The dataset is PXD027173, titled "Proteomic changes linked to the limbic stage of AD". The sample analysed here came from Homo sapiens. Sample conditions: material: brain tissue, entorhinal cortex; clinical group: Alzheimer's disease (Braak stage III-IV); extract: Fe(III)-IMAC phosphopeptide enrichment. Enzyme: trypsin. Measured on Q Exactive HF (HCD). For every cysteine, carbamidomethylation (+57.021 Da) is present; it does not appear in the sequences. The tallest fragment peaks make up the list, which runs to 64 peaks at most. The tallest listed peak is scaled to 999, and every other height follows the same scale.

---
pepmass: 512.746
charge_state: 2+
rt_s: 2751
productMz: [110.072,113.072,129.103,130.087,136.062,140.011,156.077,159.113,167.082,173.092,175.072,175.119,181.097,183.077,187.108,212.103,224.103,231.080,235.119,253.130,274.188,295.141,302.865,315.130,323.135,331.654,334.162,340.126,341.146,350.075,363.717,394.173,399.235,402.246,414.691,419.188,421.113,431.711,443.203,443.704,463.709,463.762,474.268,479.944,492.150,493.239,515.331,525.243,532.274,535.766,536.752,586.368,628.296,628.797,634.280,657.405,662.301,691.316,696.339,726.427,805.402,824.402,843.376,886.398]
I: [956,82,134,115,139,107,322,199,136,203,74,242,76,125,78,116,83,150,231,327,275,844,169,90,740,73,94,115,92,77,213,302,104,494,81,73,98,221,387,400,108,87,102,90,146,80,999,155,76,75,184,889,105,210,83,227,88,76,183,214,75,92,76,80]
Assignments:
* 515.331 = y4
* 586.368 = y5
* 402.246 = y3
* 274.188 = y2
* 175.119 = y1
* 657.405 = y6
* 726.427 = y7-H3PO4
* 363.717 = y7-H3PO4++
* 173.092 = a2
* 492.150 = b5-H2O
* 183.077 = b2-H2O
* 399.235 = y8-H3PO4++
* 421.113 = b4-H2O
* 824.402 = y7
* 341.146 = b4-H3PO4
* 463.762 = prec-H3PO4++
* 350.075 = b3-H2O
Proposed peptide: EAS(+79.97)AALQVR
How sure: high
Next best: n/a
Modifications: phosphorylation on S3
Formula: C39H70N13O17P
Monoisotopic mass: 1023.4750 Da
Explained intensity: 34%
Bond coverage: 7 of 8
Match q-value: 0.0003
From protein: Caskin-1 (CASKIN1, Q8WXD9)
Neutral mass: 1023.477 Da